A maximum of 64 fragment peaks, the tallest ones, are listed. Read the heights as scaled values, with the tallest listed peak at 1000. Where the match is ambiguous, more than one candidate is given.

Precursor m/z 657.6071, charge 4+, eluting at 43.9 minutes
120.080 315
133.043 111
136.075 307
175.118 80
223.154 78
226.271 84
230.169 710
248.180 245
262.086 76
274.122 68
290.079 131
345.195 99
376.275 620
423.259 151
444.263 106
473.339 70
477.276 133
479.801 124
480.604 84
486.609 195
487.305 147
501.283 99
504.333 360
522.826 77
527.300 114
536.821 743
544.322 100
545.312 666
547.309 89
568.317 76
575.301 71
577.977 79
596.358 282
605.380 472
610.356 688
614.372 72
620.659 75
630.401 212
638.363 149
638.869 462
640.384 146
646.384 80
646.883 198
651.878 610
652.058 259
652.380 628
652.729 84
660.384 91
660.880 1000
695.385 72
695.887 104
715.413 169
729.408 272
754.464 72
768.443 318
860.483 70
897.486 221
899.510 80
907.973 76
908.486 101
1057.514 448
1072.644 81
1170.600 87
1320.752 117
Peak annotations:
* 376.275 = y1
* 504.333 = y2
* 605.380 = y3
* 768.443 = y4
* 897.486 = y5
* 1057.514 = y6
* 1170.600 = y7
* 423.259 = b3^2
* 479.801 = b4^2
* 1072.644 = b5
* 536.821 = b5^2
* 610.356 = b6^2
* 1320.752 = b7
* 660.880 = b7^2
* 729.408 = b8^2
* 486.609 = b8^3
* 620.659 = b11^3
* 487.305 = y2-NH3
* 651.878 = b7-H2O^2
* 262.086 = internal C[Carbamidomethyl]E-CO
* 274.122 = internal IC[Carbamidomethyl]
* 290.079 = internal C[Carbamidomethyl]E
* 120.080 = immonium F
* 133.043 = immonium C(cam)
* 136.075 = immonium Y
* 230.169 = tag ion
* 652.380 = b7-H2O^2 M+1
Possible identities:
1) [TMT6plex]-K[TMT6plex]EELNFTHIC[Carbamidomethyl]EYTQK[TMT6plex], very strong, 99%
PTMs: a TMT 6/10/11-plex tag on the N-terminus, a TMT 6/10/11-plex tag on K1, carbamidomethylation on C10 and a TMT 6/10/11-plex tag on K15
Calculated monoisotopic mass: 2626.4034 Da
Precursor error: -1.5 ppm
Share of listed intensity explained: 64%
Bond coverage: 12 of 14
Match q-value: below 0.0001
Protein: U3 small nucleolar RNA-associated protein 25 homolog (UTP25, Q68CQ4)
Residues: 633-647
Protein's organism: Homo sapiens
Order not fixed by the main ion series: K1-E3

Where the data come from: The analysed material came from Homo sapiens. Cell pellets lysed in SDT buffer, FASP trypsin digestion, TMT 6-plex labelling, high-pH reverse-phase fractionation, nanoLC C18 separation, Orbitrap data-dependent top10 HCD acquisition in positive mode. The sample: strain: SaOS-2; material: osteosarcoma cells; tmt mix: MST4 overexpression and empty vector control, three replicates each. The protein sample was treated with trypsin for digestion. Instrument: Orbitrap Fusion (fragmentation by HCD).